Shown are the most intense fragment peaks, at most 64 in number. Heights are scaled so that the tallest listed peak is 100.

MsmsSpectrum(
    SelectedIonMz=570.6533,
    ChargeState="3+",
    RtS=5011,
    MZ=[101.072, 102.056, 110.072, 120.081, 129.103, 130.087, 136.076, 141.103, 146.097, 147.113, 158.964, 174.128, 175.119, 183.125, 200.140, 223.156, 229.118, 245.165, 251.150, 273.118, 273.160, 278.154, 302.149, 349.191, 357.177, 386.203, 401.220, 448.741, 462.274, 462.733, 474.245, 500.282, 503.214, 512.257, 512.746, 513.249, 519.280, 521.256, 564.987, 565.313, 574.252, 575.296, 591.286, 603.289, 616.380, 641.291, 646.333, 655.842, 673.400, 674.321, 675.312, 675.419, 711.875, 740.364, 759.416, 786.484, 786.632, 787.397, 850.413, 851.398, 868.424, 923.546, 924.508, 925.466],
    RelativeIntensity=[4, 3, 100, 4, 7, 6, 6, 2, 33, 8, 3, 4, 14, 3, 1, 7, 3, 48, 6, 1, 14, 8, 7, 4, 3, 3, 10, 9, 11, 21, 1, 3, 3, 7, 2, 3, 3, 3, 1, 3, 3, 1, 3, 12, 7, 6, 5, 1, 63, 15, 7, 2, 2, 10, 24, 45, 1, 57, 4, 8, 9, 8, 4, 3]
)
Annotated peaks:
mz,ion
175.119,y1 +R
616.380,y5
673.400,y6 +G
786.484,y7 +L
923.546,y8 +H
462.274,y8++
183.125,b1 +[+26.0157]-R
474.245,b3 +YQ
603.289,b4 +E
302.149,b4++
674.321,b5 +A
787.397,b6 +L
462.733,b7++ +H
519.280,b8++ +L
711.875,b12++
646.333,b11-H2O++
759.416,b13-H2O++
575.296,a4
564.987,p-NH3+++
223.156,internal LH-CO
251.150,internal LH
273.118,internal GSQ
386.203,internal LGSQ
101.072,immonium Q
102.056,immonium E
110.072,immonium H
136.076,immonium Y
Matches:
* [+26.0157]-RYQEALHLGSQLLR 0.75
Observed mass: 1708.938 Da

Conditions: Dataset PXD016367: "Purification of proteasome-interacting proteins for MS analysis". The sample comes from Homo sapiens. The study screens for proteins that interact with the proteasome in human HCT116 cells. Cells with an endogenous PSMD6-EGFP-3xFLAG knock-in and untagged wild-type cells were formaldehyde cross-linked, and proteasome complexes were affinity-purified with anti-FLAG beads for LC-MS/MS, with wild type as the background control. Formaldehyde cross-linking, lysis with bortezomib, anti-FLAG agarose pull-down, 3xFLAG peptide elution, decrosslinking in LDS buffer, short SDS-PAGE, in-gel trypsin digestion, LC-MS/MS on Q Exactive. Conditions of this sample: strain: HCT116; material: cells; genotype: PSMD6-EGFP-3xFLAG knock-in (homozygous); treatment: formaldehyde cross-linking 0.2%; extract: anti-FLAG pull-down, FLAG peptide elution. Digestion enzyme: trypsin. Instrument: Q Exactive; fragmentation: HCD.